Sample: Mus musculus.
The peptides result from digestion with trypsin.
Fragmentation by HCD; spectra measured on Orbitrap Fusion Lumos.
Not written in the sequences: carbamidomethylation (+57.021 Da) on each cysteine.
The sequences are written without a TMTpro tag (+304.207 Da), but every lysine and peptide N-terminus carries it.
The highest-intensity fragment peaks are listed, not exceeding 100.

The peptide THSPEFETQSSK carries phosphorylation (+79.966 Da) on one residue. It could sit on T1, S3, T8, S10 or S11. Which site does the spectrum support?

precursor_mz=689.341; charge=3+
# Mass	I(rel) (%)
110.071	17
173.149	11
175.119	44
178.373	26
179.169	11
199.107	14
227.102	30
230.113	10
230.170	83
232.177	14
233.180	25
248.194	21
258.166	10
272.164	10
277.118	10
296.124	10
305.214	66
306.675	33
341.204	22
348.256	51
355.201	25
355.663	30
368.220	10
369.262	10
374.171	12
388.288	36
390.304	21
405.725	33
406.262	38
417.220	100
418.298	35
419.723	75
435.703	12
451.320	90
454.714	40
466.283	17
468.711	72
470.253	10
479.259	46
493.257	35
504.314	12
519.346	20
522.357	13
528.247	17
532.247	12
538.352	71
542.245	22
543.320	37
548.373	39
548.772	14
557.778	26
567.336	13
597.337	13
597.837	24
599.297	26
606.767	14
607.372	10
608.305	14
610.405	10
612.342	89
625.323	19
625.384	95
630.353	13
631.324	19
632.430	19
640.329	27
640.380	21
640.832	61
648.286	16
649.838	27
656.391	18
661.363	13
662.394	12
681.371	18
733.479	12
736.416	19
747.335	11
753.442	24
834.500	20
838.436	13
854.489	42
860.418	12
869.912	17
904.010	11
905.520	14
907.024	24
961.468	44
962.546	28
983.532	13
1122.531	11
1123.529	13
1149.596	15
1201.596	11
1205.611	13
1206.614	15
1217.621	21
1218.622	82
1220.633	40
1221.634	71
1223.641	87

The evidence from b2++ at 272.164, b1 at 406.262 and b2 at 543.320 fits S3 and not T1. b3++ at 355.663, b5++ at 468.711 and y5 at 854.489 will fit S3 but will not fit T8. Ion evidence (b5++ at 468.711, y3 at 625.384 and y5 at 854.489) fits S3, not S10. The modification is placed on S3, which gives THS[Phospho]PEFETQSSK.

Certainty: 0.99
Ion assignments:
625.384 y3
451.320 y1
612.342 b3-H3PO4
419.723 b5-H3PO4++
468.711 b5++
538.352 y2
305.214 cleaved tag
854.489 y5
406.262 b1
543.320 b2
493.257 b6-H3PO4++
306.675 b3-H3PO4++
355.663 b3++
557.778 b7-H3PO4++
355.201 b4-H3PO4++
753.442 y4
542.245 b6++
736.416 y4-NH3
110.071 H immonium
648.286 b8-H2O++
606.767 b7++
608.305 b8-H3PO4++
983.532 y6
838.436 b5-H3PO4
374.171 int. PEF
272.164 b2++
607.372 y3-H2O
368.220 y4-H2O++